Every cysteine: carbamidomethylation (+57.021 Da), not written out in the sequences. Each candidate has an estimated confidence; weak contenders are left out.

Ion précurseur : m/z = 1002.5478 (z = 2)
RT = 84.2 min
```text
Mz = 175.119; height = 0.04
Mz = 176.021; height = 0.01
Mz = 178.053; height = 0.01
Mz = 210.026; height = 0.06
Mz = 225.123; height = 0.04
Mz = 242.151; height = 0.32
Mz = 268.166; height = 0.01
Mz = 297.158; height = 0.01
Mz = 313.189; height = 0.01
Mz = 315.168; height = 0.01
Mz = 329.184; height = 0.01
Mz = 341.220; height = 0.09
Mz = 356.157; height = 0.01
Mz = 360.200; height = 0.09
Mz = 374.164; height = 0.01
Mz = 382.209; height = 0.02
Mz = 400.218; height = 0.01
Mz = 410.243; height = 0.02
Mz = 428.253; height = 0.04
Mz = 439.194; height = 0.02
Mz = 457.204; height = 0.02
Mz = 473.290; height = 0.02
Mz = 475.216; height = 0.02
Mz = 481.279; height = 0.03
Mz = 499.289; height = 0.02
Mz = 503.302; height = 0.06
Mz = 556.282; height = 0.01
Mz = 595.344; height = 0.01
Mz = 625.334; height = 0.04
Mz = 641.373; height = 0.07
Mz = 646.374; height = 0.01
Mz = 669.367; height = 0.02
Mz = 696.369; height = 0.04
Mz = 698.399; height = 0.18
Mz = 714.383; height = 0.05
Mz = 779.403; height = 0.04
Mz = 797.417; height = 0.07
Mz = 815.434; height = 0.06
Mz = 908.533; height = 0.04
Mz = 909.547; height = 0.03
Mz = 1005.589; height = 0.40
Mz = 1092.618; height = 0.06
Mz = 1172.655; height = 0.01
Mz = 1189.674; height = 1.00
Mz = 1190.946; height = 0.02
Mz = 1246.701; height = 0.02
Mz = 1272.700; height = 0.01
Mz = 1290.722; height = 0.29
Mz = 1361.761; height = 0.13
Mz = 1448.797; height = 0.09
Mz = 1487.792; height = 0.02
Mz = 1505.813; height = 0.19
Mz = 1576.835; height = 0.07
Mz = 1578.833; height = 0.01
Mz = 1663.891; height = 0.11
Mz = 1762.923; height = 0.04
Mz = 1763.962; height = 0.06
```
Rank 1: LQVSAGSATPSPPIGPALGQR (confidence 0.99)
Modified residues: none
Molecular formula: C87H146N26O28
Error: +0.5 ppm
Matched intensity: 89%
Bonds covered: 16 of 20
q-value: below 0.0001
Precursor neutral mass: 2003.081 Da
Residues the ladder does not order: L1-Q2, P13-I14, P16-A17, G19-Q20
Fragment assignments:
y1 +R: 175.119
y3 +GQ: 360.200
y4 +L: 473.290
y6 +PA: 641.373
y7 +G: 698.399
y9 +PI: 908.533
y10 +P: 1005.589
y10++: 503.302
y11 +S: 1092.618
y12 +P: 1189.674
y12++: 595.344
y13 +T: 1290.722
y14 +A: 1361.761
y15 +S: 1448.797
y16 +G: 1505.813
y17 +A: 1576.835
y18 +S: 1663.891
y19 +V: 1762.923
b2 +LQ: 242.151
b3 +V: 341.220
b4 +S: 428.253
b5 +A: 499.289
b8 +GSA: 714.383
b9 +T: 815.434
y12-NH3: 1172.655
y13-H2O: 1272.700
y16-H2O: 1487.792
b2-NH3: 225.123
b4-H2O: 410.243
b5-H2O: 481.279
b7-H2O: 625.334
b8-H2O: 696.369
b9-H2O: 797.417
internal PIG: 268.166
internal QVS-H2O: 297.158
internal QVS: 315.168

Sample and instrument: enzyme=trypsin. Note that the instrument was Q Exactive.